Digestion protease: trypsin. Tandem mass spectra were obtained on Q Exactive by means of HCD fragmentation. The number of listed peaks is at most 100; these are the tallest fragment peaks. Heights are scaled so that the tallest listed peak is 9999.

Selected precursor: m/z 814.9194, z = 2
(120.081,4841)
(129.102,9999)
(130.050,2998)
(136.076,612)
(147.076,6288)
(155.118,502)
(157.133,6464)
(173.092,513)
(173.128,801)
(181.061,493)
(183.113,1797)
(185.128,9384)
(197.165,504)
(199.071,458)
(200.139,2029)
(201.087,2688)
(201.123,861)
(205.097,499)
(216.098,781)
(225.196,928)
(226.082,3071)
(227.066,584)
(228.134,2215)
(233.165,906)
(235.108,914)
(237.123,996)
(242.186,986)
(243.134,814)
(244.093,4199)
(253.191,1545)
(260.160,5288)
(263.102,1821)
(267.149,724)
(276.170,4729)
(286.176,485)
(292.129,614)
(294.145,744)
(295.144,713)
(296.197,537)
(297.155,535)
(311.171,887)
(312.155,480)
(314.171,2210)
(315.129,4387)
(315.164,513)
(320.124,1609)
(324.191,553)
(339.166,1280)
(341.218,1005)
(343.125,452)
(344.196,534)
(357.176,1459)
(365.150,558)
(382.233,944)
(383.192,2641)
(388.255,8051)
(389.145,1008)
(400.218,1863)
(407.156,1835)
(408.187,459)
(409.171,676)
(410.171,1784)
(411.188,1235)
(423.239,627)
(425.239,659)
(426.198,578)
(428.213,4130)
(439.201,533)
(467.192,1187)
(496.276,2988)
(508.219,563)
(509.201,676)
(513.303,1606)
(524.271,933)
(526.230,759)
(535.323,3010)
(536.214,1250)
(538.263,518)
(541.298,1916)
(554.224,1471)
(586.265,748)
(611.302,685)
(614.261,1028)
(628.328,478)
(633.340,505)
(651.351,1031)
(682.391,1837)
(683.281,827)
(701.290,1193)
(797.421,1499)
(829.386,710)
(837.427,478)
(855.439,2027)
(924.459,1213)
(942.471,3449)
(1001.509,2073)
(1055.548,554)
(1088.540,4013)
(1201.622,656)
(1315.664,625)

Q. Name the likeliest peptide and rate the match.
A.
- LAENLSGFDFFKLQ 99%

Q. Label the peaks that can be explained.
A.
120.081  immonium F
130.050  y1-NH3
147.076  y1
157.133  a2
173.092  int(AE-CO)
173.128  int(LS-CO)
183.113  int(LS-H2O)
185.128  b2
200.139  int(NL-CO)
201.087  int(AE)
201.123  int(LS)
205.097  int(GF)
216.098  int(EN-CO)
226.082  int(EN-H2O)
228.134  int(NL)
235.108  int(FD-CO)
242.186  int(KL)
243.134  y2-NH3
244.093  int(EN)
260.160  y2
263.102  int(FD)
267.149  int(FF-CO)
276.170  int(FK)
286.176  a3
292.129  int(SGF)
295.144  int(FF)
297.155  int(NLS-H2O)
314.171  b3
315.129  int(AEN)
315.164  int(NLS)
320.124  int(GFD)
339.166  int(ENL-H2O)
357.176  int(ENL)
388.255  y3
400.218  a4
407.156  int(SGFD)
410.171  int(FDF)
411.188  b4-NH3
423.239  int(FFK)
428.213  b4
467.192  int(GFDF)
513.303  a5
524.271  b5-NH3
535.323  y4
538.263  int(DFFK)
541.298  b5
611.302  b6-NH3
628.328  b6
682.391  y5
797.421  y6
1001.509  y8
1088.540  y9
1201.622  y10
1315.664  y11

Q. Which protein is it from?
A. Extracellular protein (VSAL_II0252, B6EQM9), residues 421 to 434.

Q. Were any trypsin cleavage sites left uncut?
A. Missed sites: 1, after K12.